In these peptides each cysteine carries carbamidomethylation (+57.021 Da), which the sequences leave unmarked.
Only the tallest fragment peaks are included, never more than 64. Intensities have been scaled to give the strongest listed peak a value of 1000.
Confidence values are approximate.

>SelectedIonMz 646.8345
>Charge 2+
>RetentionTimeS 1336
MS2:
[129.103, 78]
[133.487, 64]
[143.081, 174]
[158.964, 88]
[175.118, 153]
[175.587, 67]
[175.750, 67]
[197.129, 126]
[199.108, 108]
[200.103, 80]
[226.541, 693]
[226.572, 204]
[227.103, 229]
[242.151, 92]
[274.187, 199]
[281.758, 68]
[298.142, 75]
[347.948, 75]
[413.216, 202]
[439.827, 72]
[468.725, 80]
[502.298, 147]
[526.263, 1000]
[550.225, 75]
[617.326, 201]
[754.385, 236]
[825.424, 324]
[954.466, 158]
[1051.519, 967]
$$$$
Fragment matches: y1 +R (175.118), y2 +V (274.187), y4 +VE (502.298), y5 +D (617.326), y6 +H (754.385), y7 +A (825.424), y7^2 (413.216), y8 +E (954.466), y9 +P (1051.519), y9^2 (526.263), b2 +AA (143.081), b3 +V (242.151), int(VP) (197.129), int(PE-CO) (199.108), int(PE) (227.103), int(PEA) (298.142), int(PEAHD) (550.225)
Peptide call: AAVPEAHDVEVR
Confidence in the match: 99%
Formula: C55H89N17O19; Error: +1.8 ppm; Cleavages seen: 9 of 11; Protein match: Methyltransferase type 11 domain-containing protein (FOMPIDRAFT_1118218, S8FMF8); Neutral mass: 1291.654 Da

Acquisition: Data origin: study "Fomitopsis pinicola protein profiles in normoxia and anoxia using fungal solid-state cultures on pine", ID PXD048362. The sample analysed here came from Fomitopsis pinicola. enzyme=trypsin. Acquired on Orbitrap Exploris 480.